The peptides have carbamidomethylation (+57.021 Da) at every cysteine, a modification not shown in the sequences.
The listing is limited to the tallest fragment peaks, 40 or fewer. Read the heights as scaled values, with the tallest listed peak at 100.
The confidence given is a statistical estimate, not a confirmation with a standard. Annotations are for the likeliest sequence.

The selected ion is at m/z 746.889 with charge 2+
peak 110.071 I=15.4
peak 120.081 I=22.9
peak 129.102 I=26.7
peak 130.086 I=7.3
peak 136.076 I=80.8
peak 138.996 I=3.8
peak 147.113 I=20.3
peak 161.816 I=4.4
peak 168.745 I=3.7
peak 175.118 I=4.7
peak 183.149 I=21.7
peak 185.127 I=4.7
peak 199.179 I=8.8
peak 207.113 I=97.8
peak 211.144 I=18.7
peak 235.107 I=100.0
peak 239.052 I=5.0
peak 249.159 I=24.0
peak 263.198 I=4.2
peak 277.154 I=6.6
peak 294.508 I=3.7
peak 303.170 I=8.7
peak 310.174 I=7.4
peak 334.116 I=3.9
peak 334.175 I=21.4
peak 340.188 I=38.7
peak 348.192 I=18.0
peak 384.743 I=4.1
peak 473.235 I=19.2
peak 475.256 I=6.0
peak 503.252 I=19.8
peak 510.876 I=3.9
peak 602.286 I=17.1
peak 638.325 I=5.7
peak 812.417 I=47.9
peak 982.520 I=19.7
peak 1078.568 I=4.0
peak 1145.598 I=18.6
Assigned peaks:
- y(1) +K, 147.11
- y(2) +Y, 310.17
- y(3) +Y, 473.24
- y(4) +E, 602.29
- y(6) +PI, 812.42
- y(8) +GL, 982.52
- y(9) +Y, 1145.60
- b(2) +AY, 235.11
- b(3) +L, 348.19
- y(1)-18, 129.10
- y(1)-17, 130.09
- a(2), 207.11
- internal LP-28, 183.15
- internal LP, 211.14
- internal YL-28, 249.16
- internal YL, 277.15
- internal LYG, 334.18
- internal PIE, 340.19
- internal PIEY, 503.25
- imm(Y), 136.08
Likeliest peptide: AYLYGLPIEYYK - possible, 50% or AYLYGLPLEYYK - possible, 50%
Mass alone cannot separate the I and L versions.
Observed mass: 1491.763 Da

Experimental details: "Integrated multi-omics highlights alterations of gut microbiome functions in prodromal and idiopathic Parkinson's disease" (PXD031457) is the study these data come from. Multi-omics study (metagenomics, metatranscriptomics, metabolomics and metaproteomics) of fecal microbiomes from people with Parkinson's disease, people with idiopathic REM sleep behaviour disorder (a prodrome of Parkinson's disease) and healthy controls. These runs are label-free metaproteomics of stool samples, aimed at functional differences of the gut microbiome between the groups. Sample details: organism: human gut metagenome; material: feces. For digestion, trypsin was used. The measurements were made on Q Exactive HF.